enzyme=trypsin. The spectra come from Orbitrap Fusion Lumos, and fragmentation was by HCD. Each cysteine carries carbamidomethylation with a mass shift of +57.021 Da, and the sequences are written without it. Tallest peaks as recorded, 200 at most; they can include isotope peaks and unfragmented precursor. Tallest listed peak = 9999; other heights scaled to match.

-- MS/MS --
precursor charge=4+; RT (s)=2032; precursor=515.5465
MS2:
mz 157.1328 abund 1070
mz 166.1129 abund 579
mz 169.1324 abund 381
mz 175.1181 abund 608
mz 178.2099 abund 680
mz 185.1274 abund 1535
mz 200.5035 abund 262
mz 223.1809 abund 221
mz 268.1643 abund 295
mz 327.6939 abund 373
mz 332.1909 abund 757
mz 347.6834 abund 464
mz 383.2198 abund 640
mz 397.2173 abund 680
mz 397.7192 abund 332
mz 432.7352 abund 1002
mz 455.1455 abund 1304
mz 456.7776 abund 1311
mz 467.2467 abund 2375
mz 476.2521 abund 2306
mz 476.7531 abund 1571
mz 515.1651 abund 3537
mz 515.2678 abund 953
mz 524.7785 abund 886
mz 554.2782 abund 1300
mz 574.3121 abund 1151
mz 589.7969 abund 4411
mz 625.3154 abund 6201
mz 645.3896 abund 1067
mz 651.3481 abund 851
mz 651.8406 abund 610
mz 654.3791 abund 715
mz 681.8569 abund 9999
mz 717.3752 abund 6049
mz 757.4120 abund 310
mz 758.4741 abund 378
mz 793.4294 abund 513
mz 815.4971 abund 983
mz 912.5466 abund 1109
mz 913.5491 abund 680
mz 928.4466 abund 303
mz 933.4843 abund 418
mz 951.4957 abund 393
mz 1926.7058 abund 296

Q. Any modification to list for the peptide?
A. No.

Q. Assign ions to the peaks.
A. y4 = 332.19, y7 = 645.39, y8 = 758.47, y9 = 815.50, y10 = 912.55, y10²⁺ = 456.78, b6²⁺ = 347.68, b7 = 793.43, b7²⁺ = 397.22, b8²⁺ = 432.74, b9 = 951.50, b9²⁺ = 476.25, b10²⁺ = 524.78, b11²⁺ = 574.31, b13²⁺ = 651.35, b9-H2O = 933.48, b9-H2O²⁺ = 467.25, int PGL = 268.16, b7²⁺ iso1 = 397.72, b9²⁺ iso1 = 476.75, y10 iso1 = 913.55

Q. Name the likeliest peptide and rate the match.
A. LSREHAVASPVPGLTVIAGGK
Confidence in the match: 99%

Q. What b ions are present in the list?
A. b6, b7, b8, b9, b10, b11 and b13.